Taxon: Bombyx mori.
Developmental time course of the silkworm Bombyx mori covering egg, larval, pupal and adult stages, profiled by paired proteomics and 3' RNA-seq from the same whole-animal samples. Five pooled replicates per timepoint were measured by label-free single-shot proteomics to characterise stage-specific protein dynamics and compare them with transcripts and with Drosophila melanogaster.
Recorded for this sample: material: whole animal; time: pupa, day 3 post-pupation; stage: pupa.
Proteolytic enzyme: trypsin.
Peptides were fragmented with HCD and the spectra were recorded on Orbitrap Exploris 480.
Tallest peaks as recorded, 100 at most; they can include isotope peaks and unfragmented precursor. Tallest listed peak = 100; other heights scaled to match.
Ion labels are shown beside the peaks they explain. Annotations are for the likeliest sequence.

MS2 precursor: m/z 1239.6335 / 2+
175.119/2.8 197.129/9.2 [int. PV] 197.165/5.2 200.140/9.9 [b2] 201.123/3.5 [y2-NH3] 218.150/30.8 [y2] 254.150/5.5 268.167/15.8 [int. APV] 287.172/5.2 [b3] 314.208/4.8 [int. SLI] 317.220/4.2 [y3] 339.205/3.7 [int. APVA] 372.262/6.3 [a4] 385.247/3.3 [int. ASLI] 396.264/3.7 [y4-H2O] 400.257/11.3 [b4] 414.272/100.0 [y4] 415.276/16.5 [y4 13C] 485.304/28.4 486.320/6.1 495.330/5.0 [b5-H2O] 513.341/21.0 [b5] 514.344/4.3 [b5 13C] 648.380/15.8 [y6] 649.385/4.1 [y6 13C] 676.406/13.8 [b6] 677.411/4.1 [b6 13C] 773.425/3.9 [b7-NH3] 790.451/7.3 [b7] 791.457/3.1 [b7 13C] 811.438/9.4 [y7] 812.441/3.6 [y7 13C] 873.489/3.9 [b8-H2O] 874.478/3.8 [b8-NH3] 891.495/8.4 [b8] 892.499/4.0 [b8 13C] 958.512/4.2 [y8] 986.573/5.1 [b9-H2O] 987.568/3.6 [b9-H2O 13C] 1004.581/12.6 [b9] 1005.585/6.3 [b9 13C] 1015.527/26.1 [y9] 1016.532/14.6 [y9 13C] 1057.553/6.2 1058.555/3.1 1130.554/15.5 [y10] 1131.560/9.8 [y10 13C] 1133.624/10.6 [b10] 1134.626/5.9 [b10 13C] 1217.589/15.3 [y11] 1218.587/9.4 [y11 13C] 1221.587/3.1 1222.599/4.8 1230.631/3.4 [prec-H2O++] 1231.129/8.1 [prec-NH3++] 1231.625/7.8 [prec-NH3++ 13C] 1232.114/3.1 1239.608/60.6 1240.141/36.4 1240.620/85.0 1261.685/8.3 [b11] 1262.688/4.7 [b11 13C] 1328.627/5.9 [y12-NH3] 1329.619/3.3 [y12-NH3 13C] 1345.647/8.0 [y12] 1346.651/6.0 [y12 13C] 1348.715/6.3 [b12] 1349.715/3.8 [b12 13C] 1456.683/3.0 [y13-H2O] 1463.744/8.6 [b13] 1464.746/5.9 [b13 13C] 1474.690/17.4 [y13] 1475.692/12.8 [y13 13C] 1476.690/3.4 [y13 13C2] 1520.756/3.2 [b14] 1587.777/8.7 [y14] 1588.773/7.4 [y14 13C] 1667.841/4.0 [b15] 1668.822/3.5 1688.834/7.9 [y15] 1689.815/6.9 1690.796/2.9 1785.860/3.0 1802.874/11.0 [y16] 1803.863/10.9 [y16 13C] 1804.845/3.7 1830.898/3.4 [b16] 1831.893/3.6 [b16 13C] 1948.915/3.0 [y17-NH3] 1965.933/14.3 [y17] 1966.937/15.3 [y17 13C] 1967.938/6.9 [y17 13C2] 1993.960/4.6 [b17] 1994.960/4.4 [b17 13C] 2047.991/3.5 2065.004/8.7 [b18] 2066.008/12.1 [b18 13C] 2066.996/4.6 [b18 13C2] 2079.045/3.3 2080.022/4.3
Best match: KASLIYNTIEQSN(deam)GFYYAPVAK [0.99]
Mods: deamidation on N13
Mass error: +1.9 ppm
Share of listed intensity explained: 72%
Bond coverage: 19 of 21
Organism: Bombyx mori
Residues whose order the peaks leave open: K1-A2, A21-K22